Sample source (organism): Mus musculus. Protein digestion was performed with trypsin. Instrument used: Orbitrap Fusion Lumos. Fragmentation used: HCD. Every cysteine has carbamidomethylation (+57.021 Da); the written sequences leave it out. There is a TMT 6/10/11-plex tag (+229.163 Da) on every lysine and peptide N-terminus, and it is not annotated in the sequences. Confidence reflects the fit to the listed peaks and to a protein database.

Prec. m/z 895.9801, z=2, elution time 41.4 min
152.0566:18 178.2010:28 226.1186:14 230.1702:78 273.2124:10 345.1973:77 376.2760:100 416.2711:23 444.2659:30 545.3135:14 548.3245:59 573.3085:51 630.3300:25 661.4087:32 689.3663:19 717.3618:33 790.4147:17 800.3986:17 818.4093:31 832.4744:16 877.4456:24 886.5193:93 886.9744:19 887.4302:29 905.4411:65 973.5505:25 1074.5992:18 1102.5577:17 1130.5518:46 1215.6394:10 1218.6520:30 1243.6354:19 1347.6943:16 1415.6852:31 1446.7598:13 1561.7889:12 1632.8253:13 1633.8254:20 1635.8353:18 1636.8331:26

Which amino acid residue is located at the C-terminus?
Lysine, written K.

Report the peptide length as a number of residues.
13 residues.

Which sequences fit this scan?
1. DVEGSTSPQIGDK (confidence 0.99)

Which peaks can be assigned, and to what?
| m/z | ion |
|---|---|
| 226.1186 | int PQ |
| 230.1702 | intact tag |
| 345.1973 | b1 |
| 376.2760 | y1 |
| 416.2711 | a2 |
| 444.2659 | b2 |
| 545.3135 | a3 |
| 548.3245 | y3 |
| 573.3085 | b3 |
| 630.3300 | b4 |
| 661.4087 | y4 |
| 689.3663 | a5 |
| 717.3618 | b5 |
| 790.4147 | a6 |
| 800.3986 | b6-H2O |
| 818.4093 | b6 |
| 877.4456 | a7 |
| 886.5193 | y6 |
| 886.9744 | prec-H2O++ |
| 887.4302 | b7-H2O |
| 905.4411 | b7 |
| 973.5505 | y7 |
| 1074.5992 | y8 |
| 1102.5577 | a9 |
| 1130.5518 | b9 |
| 1215.6394 | a10 |
| 1218.6520 | y10 |
| 1243.6354 | b10 |
| 1347.6943 | y11 |
| 1415.6852 | b12 |
| 1446.7598 | y12 |

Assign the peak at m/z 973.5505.
m/z 973.5505 is y7: the last 7 residues (SPQIGDK), charge 1+.

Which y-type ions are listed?
y1, y3, y4, y6, y7, y8, y10, y11 and y12.

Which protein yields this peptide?
Cold shock domain-containing protein E1 (Csde1, Q91W50), residues 476 to 488.